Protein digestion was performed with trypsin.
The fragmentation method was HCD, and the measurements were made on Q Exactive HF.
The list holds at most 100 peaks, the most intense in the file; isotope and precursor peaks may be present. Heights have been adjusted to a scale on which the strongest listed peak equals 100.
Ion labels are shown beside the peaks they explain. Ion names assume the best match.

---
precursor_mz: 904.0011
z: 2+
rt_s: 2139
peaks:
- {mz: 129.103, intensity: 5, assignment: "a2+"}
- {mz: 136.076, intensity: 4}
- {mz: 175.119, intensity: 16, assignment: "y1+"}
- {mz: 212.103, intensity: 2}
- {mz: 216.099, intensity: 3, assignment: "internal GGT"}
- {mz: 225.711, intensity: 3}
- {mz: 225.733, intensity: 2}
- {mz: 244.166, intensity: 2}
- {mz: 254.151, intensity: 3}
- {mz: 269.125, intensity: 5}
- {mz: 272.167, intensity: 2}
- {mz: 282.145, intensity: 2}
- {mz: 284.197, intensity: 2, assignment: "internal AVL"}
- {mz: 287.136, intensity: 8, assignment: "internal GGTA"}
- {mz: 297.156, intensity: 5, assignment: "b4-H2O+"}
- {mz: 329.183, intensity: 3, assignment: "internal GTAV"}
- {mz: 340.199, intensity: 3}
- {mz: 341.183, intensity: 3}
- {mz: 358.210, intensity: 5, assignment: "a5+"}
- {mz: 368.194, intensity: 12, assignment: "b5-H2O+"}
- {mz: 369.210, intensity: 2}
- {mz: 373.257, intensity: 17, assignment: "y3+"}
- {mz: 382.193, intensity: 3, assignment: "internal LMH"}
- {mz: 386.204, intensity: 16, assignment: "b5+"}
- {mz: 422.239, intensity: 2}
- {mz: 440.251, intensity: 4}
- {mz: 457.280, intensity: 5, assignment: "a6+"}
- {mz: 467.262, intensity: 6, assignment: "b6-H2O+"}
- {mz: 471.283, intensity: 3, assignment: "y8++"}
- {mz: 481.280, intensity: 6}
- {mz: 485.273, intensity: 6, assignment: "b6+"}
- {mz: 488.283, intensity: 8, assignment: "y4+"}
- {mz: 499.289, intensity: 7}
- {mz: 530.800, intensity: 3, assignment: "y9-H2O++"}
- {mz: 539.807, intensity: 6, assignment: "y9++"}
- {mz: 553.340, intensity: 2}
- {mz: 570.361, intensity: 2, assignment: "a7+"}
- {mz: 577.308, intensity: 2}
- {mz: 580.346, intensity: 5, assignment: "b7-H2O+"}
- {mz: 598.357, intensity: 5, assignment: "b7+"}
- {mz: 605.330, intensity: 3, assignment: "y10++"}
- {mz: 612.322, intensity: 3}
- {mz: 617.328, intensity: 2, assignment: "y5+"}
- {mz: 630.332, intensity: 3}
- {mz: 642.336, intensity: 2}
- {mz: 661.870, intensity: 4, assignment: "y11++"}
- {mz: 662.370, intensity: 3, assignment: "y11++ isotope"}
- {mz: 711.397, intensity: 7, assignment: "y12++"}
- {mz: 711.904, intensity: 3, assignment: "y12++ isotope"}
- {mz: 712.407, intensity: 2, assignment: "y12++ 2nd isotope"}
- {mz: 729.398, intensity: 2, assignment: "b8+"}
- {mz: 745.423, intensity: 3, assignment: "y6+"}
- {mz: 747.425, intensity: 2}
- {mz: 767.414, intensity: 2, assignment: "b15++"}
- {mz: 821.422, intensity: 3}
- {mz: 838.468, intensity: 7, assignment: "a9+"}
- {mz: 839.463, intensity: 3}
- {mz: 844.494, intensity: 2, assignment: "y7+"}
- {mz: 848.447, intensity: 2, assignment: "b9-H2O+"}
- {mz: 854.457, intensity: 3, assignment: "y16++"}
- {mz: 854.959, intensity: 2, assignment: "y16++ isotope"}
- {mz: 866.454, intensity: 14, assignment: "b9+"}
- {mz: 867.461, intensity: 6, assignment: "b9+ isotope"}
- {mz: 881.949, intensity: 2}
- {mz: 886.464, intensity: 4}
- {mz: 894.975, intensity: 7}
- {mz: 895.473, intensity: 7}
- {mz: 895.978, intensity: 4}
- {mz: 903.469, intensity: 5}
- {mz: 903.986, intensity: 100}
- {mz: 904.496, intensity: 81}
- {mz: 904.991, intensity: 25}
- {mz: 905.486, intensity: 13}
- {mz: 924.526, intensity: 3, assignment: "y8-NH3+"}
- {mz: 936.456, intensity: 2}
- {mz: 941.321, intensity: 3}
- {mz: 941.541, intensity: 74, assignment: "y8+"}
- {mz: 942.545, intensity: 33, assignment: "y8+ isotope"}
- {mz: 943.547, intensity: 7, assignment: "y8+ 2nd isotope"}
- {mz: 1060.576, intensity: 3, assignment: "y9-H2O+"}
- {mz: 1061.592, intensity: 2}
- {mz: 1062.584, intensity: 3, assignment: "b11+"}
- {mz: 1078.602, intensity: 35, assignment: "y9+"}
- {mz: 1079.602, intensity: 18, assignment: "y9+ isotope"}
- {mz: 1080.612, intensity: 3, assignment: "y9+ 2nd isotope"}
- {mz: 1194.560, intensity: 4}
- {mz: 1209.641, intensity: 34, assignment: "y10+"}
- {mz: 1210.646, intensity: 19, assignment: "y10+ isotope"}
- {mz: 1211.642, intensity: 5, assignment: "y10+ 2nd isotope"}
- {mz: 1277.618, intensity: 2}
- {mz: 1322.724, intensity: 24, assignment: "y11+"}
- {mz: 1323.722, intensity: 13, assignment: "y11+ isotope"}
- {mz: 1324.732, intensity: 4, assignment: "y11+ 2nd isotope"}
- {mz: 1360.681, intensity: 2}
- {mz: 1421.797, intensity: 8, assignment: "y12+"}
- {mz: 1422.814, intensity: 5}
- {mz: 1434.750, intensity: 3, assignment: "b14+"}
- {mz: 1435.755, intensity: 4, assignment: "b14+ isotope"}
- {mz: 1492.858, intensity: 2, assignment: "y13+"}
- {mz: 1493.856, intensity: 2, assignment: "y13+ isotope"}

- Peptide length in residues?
  17 residues in total.

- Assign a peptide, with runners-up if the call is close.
  VGGTAVLMHPVKEDVVR (confidence 99%)

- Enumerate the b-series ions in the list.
  b5, b6, b7, b8, b9, b11, b14 and b15.

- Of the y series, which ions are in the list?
  y1, y3, y4, y5, y6, y7, y8, y9, y10, y11, y12, y13 and y16.

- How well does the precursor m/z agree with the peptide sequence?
  With a calculated m/z of 903.9984, the error comes to +3.0 ppm.

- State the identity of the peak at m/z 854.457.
  Ion y16++ is the peak at m/z 854.457: the last 16 residues (GGTAVLMHPVKEDVVR), charge 2+.